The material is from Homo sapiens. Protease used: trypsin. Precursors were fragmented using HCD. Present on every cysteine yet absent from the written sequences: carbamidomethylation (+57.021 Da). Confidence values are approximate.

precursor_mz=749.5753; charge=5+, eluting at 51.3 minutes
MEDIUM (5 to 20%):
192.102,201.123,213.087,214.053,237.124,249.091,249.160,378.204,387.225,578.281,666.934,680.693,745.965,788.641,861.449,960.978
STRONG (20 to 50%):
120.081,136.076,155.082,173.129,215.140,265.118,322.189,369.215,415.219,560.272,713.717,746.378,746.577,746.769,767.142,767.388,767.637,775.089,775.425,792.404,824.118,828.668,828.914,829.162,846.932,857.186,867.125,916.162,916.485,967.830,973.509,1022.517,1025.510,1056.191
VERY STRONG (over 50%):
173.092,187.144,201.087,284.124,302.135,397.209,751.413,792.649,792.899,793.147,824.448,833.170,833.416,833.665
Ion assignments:
322.189  y(2) +FR
680.693  y(15)^3+
713.717  y(16)^3+ +V
751.413  y(17)^3+ +L
775.089  y(18)^3+ +A
824.118  y(19)^3+ +F
867.125  y(20)^3+ +E
916.162  y(21)^3+ +F
973.509  y(23)^3+ +GD
1022.517  y(24)^3+ +M[Oxidation]
1056.191  y(25)^3+ +T
201.087  b(2) +AE
302.135  b(3) +T
415.219  b(4) +L
578.281  b(5) +Y
284.124  b(3)-H2O
397.209  b(4)-H2O
560.272  b(5)-H2O
173.092  a(2)
387.225  a(4)
745.965  precursor-H2O^5+
378.204  int. TLY
120.081  Imm-F
136.076  Imm-Y
775.425  y(18)^3+ 13C
824.448  y(19)^3+ 13C
Proposed peptides:
#1 AETLYTM[Oxidation]GDFEFALVFYHRGYKLRPDREFR (strong, 90%)
Mods: oxidation on M7
Precursor mass error: +1.2 ppm
Intensity explained: 44%
Source protein: Outer dynein arm-docking complex subunit 4 (ODAD4, Q96NG3)
Position in protein: 88-117
Order taken from the database: A1-E2, G8-D9, F16-E28, F29-R30